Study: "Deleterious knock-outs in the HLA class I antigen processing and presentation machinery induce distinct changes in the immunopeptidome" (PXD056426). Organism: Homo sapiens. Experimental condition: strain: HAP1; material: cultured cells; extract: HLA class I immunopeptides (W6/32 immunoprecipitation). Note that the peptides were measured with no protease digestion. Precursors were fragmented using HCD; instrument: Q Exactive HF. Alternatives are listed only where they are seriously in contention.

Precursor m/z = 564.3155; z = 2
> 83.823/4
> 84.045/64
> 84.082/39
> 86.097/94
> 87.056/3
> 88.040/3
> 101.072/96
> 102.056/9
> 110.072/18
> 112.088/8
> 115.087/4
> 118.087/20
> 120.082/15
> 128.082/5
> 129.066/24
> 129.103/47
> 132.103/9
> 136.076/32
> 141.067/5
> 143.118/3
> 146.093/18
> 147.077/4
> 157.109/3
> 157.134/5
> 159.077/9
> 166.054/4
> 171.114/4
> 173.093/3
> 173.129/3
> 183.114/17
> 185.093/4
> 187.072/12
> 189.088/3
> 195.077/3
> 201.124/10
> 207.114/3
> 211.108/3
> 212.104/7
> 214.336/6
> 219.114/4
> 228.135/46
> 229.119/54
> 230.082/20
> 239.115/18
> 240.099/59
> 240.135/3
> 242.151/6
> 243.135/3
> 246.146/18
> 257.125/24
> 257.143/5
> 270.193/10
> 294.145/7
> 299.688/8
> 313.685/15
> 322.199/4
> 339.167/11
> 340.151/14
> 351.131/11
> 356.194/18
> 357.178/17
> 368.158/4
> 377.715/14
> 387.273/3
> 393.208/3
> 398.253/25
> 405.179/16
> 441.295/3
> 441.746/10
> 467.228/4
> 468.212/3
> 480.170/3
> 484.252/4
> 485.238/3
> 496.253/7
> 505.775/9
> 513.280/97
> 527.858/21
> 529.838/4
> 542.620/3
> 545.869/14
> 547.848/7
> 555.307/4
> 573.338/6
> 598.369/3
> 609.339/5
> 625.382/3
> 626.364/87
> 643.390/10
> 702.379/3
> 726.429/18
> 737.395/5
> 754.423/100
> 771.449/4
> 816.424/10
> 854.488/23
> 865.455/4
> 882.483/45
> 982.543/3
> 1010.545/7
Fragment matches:
- y1, 118.087
- y2, 246.146
- b2, 270.193
- b3, 398.253
- b4, 513.280
- b4^2+, 257.143
- b5, 626.364
- b5^2+, 313.685
- b6, 754.423
- b6^2+, 377.715
- b7, 882.483
- b7^2+, 441.746
- b8, 1010.545
- b8^2+, 505.775
- y2-H2O, 228.135
- y2-NH3, 229.119
- y3-H2O, 356.194
- y3-NH3, 357.178
- y4-H2O, 484.252
- y4-NH3, 485.238
- b4-NH3, 496.253
- b5-NH3, 609.339
- b6-NH3, 737.395
- b7-NH3, 865.455
- a5, 598.369
- a6, 726.429
- a7, 854.488
- a8, 982.543
- parent-H2O^2+, 555.307
- int. LQ, 242.151
- int. QQ, 257.125
- immonium Q-NH3, 84.045
- immonium L/I, 86.097
- immonium D, 88.040
- immonium Q, 101.072
- immonium R-NH3, 112.088
Peptide: RLQDLQQQV 0.99
Modified residues: none
Monoisotopic mass: 1126.6095 Da
Error: +6.2 ppm
Backbone bonds with an ion: 7 of 8
Observed mass: 1126.616 Da
Residues the ladder does not order: R1-L2